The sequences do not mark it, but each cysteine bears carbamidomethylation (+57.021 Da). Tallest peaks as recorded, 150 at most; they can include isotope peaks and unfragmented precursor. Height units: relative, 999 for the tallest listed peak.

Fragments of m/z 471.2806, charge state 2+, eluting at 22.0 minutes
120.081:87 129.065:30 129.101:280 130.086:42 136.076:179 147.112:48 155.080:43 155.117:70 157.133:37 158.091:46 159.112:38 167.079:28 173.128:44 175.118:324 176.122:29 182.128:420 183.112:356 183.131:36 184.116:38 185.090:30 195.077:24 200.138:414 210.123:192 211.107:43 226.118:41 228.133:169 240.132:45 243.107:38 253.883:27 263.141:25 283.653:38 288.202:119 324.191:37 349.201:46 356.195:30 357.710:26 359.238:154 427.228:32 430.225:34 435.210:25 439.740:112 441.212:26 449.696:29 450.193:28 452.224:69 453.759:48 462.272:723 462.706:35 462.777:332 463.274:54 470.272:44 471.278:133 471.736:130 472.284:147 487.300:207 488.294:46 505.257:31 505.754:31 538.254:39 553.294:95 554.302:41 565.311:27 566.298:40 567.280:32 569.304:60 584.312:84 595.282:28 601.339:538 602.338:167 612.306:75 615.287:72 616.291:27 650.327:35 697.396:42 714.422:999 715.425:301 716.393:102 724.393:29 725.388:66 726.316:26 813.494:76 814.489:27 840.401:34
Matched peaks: y1 +R at 175.118, y2 +L at 288.202, y3 +A at 359.238, y4 +Q at 487.300, y5 +N at 601.339, y6 +L at 714.422, y6++ at 357.710, y7 +V at 813.494, b2 +QV at 228.133, y1-NH3 at 158.091, y5-NH3 at 584.312, y6-NH3 at 697.396, y6-NH3++ at 349.201, b2-H2O at 210.123, b2-NH3 at 211.107, b3-NH3 at 324.191, b5-H2O at 565.311, a2 at 200.138, prec-H2O++ at 462.272, prec++ at 471.278, internal-NQ at 243.107, internal-LNQA at 427.228, y1 iso1 at 176.122, prec-H2O++ iso1 at 462.777, y5 iso1 at 602.338, y6 iso1 at 715.425
Sequence: QVLNQALR
Confidence in the match: confident, 99%
Other contenders: nothing close
Modifications: none; Calculated monoisotopic mass: 940.5454 Da; Precursor error: +1.3 ppm; Share of listed intensity explained: 59%; Cleavages seen: 7 of 7; Taxon: Caenorhabditis elegans; Order not fixed by the main ion series: none

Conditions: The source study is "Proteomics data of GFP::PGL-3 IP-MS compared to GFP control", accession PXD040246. Organism of origin: Caenorhabditis elegans. Sample conditions: material: embryos; treatment: heat stress (26 °C); extract: GFP-Trap immunoprecipitation. Enzyme: trypsin. Instrument used: Orbitrap Exploris 480. Fragmentation used: HCD.